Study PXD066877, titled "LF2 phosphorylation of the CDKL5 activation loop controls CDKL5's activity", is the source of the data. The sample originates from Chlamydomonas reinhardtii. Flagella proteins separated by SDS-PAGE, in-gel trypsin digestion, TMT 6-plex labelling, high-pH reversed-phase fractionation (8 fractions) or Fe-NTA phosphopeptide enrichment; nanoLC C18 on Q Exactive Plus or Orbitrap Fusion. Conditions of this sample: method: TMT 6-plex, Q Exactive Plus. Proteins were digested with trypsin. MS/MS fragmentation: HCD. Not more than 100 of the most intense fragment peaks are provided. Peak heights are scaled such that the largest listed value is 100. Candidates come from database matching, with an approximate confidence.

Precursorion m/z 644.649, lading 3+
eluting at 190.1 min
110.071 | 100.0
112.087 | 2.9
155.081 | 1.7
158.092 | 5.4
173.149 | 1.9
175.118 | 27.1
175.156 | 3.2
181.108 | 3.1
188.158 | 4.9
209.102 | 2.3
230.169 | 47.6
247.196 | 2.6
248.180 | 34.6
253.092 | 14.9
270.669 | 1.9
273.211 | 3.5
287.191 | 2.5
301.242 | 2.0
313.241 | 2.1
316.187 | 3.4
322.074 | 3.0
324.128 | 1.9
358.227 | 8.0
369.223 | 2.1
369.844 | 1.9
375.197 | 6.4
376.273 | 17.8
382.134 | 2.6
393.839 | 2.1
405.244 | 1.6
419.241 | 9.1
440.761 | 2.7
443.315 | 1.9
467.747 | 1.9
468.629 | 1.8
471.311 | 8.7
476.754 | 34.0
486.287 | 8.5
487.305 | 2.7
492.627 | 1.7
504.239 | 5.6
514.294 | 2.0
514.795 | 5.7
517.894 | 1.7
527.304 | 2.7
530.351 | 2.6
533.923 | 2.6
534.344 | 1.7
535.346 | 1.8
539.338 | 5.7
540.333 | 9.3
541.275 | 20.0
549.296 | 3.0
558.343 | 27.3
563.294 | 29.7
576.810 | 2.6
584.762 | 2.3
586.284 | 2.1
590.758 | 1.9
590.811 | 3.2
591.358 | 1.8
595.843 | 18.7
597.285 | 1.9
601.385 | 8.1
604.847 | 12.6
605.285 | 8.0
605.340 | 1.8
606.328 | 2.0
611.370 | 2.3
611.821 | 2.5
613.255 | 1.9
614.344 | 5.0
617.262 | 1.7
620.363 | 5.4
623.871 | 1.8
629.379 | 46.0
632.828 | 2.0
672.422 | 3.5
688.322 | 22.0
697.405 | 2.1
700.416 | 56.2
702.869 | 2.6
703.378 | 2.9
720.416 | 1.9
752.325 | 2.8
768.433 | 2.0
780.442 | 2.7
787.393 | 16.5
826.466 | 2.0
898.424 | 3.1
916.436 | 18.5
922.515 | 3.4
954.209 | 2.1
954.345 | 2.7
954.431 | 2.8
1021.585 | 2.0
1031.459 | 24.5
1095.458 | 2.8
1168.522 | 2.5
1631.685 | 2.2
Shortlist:
- (+229.16)-GALSAAHDEVM(+15.99)TEAER | near certain
Mods: a TMT 6/10/11-plex tag on the N-terminus and oxidation on M11
Calculated monoisotopic mass: 1930.9257 Da
Share of listed intensity explained: 68%
Backbone bonds with an ion: 14 of 15
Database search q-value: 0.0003
Neutral mass: 1930.925 Da
Order not shown by the fragments: A14-E15
Marked peaks: 175.118 -> y1, 375.197 -> y3, 504.239 -> y4, 605.285 -> y5, 752.325 -> y6, 1095.458 -> y9, 287.191 -> b1, 358.227 -> b2, 471.311 -> b3, 558.343 -> b4, 629.379 -> b5, 700.416 -> b6, 419.241 -> b7++, 476.754 -> b8++, 541.275 -> b9++, 590.811 -> b10++, 158.092 -> y1-NH3, 688.322 -> y6-CH4SO, 787.393 -> y7-CH4SO, 916.436 -> y8-CH4SO, 1031.459 -> y9-CH4SO, 1168.522 -> y10-CH4SO, 540.333 -> b4-H2O, 611.370 -> b5-H2O, 467.747 -> b8-H2O++, 443.315 -> a3, 530.351 -> a4, 601.385 -> a5, 672.422 -> a6, 181.108 -> AH-CO internal, 209.102 -> AH internal, 253.092 -> HD internal, 324.128 -> AHD internal, 382.134 -> HDE internal, 110.071 -> immonium H, 112.087 -> immonium R-NH3, 230.169 -> intact tag